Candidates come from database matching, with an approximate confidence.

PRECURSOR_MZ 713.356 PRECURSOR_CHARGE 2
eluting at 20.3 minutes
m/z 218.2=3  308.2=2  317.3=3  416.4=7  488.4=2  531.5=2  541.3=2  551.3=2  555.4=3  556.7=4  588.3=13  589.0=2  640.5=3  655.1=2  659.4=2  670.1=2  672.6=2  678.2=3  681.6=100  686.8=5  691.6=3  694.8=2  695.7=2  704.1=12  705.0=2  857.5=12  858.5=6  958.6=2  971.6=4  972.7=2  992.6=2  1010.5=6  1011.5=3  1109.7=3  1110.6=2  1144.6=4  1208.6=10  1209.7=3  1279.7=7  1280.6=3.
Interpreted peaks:
- y_2, 218.2
- y_3, 317.3
- y_4, 416.4
- y_5, 531.5
- y_6, 659.4
- y_8, 857.5
- y_9, 971.6
- y_11++, 588.3
- b_3, 308.2
- b_9, 1010.5
- b_10, 1109.7
- b_11, 1208.6
- b_12, 1279.7
- b_5-H2O, 551.3
- b_9-H2O, 992.6
- a_5, 541.3
- prec-H2O++, 704.1
- y_8 M+1, 858.5
- y_9 M+1, 972.7
- b_9 M+1, 1011.5
- b_10 M+1, 1110.6
- b_11 M+1, 1209.7
- b_12 M+1, 1280.6
Sequence: SYGM[Oxidation]NPTKDVVAK
ID confidence: confident, 99%
Elemental formula: C61H100N16O21S
Intensity explained: 44%
Backbone bonds with an ion: 10 of 12
Protein's organism: Staphylococcus aureus
Order not fixed by the main ion series: S1-Y2, P6-T7

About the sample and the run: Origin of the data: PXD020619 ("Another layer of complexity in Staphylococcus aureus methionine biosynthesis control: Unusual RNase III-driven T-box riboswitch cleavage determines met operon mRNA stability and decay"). Derived from Staphylococcus aureus subsp. aureus str. Newman. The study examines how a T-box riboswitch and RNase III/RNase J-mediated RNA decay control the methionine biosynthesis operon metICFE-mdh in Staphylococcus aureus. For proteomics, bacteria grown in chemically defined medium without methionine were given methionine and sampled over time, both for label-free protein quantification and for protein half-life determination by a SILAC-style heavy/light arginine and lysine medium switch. Sample details: strain: Newman; material: cells; medium: chemically defined medium without methionine; treatment: methionine addition after methionine deprivation; dose: 10 mM methionine; time: 60 min after methionine addition; method: Orbitrap Elite, label-free. The protease here was trypsin. Fragmentation method: CID. Fragments were measured at unit resolution, so match them within 0.5 m/z.